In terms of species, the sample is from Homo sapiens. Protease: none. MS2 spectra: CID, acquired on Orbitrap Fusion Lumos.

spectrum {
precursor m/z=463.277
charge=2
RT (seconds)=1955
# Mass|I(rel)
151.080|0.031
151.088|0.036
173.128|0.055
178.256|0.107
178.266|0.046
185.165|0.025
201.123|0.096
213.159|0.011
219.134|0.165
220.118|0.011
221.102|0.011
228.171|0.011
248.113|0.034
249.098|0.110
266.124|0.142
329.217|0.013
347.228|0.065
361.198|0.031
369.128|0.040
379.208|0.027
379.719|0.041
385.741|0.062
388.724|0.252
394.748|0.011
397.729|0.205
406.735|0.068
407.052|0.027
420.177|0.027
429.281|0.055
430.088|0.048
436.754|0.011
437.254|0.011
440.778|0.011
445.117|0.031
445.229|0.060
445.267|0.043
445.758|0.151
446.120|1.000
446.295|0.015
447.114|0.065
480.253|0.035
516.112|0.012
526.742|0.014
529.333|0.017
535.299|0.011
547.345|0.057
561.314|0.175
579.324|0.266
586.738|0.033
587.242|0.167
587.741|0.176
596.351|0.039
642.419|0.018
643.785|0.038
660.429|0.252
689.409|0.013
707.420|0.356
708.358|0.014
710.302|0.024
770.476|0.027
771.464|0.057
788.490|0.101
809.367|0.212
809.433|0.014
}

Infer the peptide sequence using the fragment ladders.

From precursor m/z 463.277 and charge 2+, the neutral mass comes to 924.539 Da.

y ions in order from the C-terminus, measured from water plus a proton (19.018):
y2 219.134: +200.116 = a gap that may be L/I + S, or T + V (this step gives no order)
y3 347.228: +128.094 = K
y4 446.295: +99.067 = V
y5 547.345: +101.050 = T
y6 660.429: +113.084 = L/I
y7 788.490: +128.061 = Q
MH+ - last y ion: 137.06 = H

b series read N-terminus first; origin at a proton (1.007):
b2 266.124: +265.117 = a gap that may be H + Q (this step gives no order)
b3 379.208: +113.084 = L/I
b4 480.253: +101.045 = T
b5 579.324: +99.071 = V
b6 707.420: +128.096 = K
Last b ion to MH+ minus water: 200.12 = a gap that may be L/I + S, or T + V (this step gives no order)

Putting the steps together: HQLTVK[200.116]. This is not a full sequence. Mass does not tell L from I, so L stands for either.

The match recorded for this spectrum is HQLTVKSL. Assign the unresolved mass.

200.116 Da is SL, whose residues add up to 200.116.
The whole peptide comes to 924.539 Da, against 924.539 measured.

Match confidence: 0.99
Fragment assignments: 201.123: y2-H2O, 219.134: y2, 228.171: int(VK), 248.113: b2-H2O, 249.098: b2-NH3, 266.124: b2, 329.217: y3-H2O, 347.228: y3, 361.198: b3-H2O, 379.208: b3, 385.741: y7-H2O 2+, 388.724: b7-H2O 2+, 394.748: y7 2+, 397.729: b7 2+, 446.295: y4, 480.253: b4, 529.333: y5-H2O, 547.345: y5, 561.314: b5-H2O, 579.324: b5, 642.419: y6-H2O, 660.429: y6, 689.409: b6-H2O, 707.420: b6, 770.476: y7-H2O, 771.464: y7-NH3, 788.490: y7